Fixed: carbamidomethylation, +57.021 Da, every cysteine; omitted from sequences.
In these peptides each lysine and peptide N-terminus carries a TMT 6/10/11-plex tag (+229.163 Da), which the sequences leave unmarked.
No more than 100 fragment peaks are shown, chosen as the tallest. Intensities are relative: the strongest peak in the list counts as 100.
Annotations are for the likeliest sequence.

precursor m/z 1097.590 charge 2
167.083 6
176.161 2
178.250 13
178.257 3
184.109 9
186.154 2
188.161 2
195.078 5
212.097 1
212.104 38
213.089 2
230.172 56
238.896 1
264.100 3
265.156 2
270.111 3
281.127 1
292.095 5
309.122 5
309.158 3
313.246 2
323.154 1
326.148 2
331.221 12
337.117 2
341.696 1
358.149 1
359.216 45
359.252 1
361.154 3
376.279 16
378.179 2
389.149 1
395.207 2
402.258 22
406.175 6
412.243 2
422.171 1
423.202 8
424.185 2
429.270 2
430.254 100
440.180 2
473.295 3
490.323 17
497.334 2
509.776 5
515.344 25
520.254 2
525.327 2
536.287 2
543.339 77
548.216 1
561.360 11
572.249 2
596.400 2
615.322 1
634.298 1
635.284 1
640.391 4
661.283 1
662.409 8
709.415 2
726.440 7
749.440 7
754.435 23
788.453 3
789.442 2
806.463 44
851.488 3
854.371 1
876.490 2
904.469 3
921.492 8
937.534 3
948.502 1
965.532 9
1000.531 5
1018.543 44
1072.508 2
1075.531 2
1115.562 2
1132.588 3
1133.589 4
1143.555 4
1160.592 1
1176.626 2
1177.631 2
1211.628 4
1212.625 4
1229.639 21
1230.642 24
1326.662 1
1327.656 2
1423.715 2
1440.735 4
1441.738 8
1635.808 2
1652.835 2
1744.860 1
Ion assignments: 430.254 b2; 543.339 b3; 230.172 whole tag; 359.216 b1; 806.463 y6; 1018.543 y8; 212.104 int(PN); 515.344 a3; 1230.642 y10 isotope; 754.435 b5; 402.258 a2; 1229.639 y10; 490.323 y2; 376.279 y1; 331.221 a1; 561.360 y3; 184.109 int(PN-CO); 965.532 b7; 662.409 y4; 921.492 y7; 423.202 int(PNPN); 726.440 a5; 749.440 y5; 1000.531 y8-H2O; 509.776 y8++; 1440.735 y12; 1212.625 y10-NH3; 1133.589 y9 isotope; 640.391 b4; 1211.628 y10-H2O; 1132.588 y9; 937.534 a7; 788.453 y6-H2O; 473.295 y2-NH3; 904.469 y7-NH3; 851.488 b6; 309.158 int(PNP); 270.111 int(PN[+0.9840]G); 1177.631 b9 isotope; 326.148 int(NPN); 525.327 b3-H2O; 424.185 int(PNPN[+0.9840]); 1423.715 y12-NH3; 789.442 y6-NH3; 213.089 int(PN[+0.9840]); 412.243 b2-H2O; 1176.626 b9; 520.254 int(PNPNP); 1327.656 y11-NH3 isotope; 1115.562 y9-NH3; 948.502 b7-NH3; 635.284 int(PNPNPN[+0.9840]); 615.322 y10++; 1326.662 y11-NH3; 359.252 y1-NH3; 634.298 int(PNPNPN)
Peptide: EALPNPNPNPN[+0.9840]GSTANK
Certainty: 0.99
Other possibilities: none found
Modified residues: deamidation on N11 | Calculated mass: 2193.1432 Da | Intensity explained: 86% | Backbone bonds with an ion: 16 of 16 | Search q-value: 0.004 | Protein match: Polyribonucleotide nucleotidyltransferase (pnp, B8FR00) | Species: Desulfitobacterium hafniense | Observed mass: 2193.165 Da | Residues whose order the peaks leave open: none

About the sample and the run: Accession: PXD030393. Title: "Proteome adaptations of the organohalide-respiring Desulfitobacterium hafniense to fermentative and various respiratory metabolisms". The sample was taken from Desulfitobacterium hafniense DCB-2. Recorded for this sample: strain: DCB-2; material: cells; extract: OFF-Gel peptide fraction; fraction: 01. The proteins had been digested by trypsin. The instrument was Orbitrap Fusion Lumos, and the fragmentation method was HCD.